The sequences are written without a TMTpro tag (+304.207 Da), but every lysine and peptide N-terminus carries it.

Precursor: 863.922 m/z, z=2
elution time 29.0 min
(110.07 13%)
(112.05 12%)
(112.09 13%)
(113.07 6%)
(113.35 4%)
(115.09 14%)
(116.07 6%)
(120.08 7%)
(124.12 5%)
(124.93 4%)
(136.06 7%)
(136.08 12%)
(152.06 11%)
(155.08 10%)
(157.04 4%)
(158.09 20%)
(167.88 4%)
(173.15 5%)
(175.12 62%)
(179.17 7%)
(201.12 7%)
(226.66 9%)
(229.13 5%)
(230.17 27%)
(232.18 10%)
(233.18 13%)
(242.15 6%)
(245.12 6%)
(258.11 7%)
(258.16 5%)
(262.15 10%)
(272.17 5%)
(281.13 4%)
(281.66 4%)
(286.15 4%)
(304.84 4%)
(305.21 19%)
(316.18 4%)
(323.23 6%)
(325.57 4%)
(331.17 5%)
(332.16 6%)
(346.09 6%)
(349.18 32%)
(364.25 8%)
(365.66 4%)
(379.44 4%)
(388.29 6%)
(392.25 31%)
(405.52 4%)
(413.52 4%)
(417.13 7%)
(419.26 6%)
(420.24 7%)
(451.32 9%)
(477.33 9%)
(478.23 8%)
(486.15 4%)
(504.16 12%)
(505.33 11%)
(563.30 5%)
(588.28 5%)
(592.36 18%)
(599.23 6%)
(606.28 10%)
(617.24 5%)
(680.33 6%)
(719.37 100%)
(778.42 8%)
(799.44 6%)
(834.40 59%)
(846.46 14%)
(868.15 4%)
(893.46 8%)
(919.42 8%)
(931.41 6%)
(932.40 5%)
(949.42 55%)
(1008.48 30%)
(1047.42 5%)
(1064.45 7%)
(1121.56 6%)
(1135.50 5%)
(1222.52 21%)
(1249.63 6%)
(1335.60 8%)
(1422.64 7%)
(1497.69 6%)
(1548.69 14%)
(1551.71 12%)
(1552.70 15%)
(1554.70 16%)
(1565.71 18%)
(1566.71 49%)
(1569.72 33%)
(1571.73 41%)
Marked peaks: 175.12 is y1 +R; 262.15 is y2 +S; 349.18 is y3 +S; 478.23 is y4 +E; 606.28 is y5 +Q; 719.37 is y6 +L; 834.40 is y7 +D; 949.42 is y8 +D; 1064.45 is y9 +D; 1222.52 is y11 +SA; 1335.60 is y12 +I; 392.25 is b1 +S; 505.33 is b2 +I; 592.36 is b3 +S; 778.42 is b5 +AD; 893.46 is b6 +D; 1008.48 is b7 +D; 1121.56 is b8 +L; 1249.63 is b9 +Q; 158.09 is y1-NH3; 245.12 is y2-NH3; 331.17 is y3-H2O; 332.16 is y3-NH3; 588.28 is y5-H2O; 931.41 is y8-H2O; 932.40 is y8-NH3; 1047.42 is y9-NH3; 364.25 is a1; 477.33 is a2; 201.12 is int(IS); 242.15 is int(LQ); 258.11 is int(QE); 346.09 is int(DDD); 417.13 is int(ADDD); 112.09 is immonium R-NH3; 305.21 is intact tag
Best hit: SISADDDLQESSR [near certain]
Mods: only the fixed ones | Formula: C63[13C]7H116N18[15N]2O30 | Share of listed intensity explained: 53% | Backbone bonds with an ion: 12 of 12 | Protein: Negative elongation factor E (NELFE, P18615) | Residues: 113-125 | Taxon: Homo sapiens

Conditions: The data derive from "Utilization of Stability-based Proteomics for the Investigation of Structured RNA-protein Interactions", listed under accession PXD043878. The sample was prepared from Homo sapiens. The sample: strain: LNCaP; material: nuclear lysate. For digestion, trypsin was used. The mass spectrometer used was Orbitrap Exploris 480, with HCD as the fragmentation method.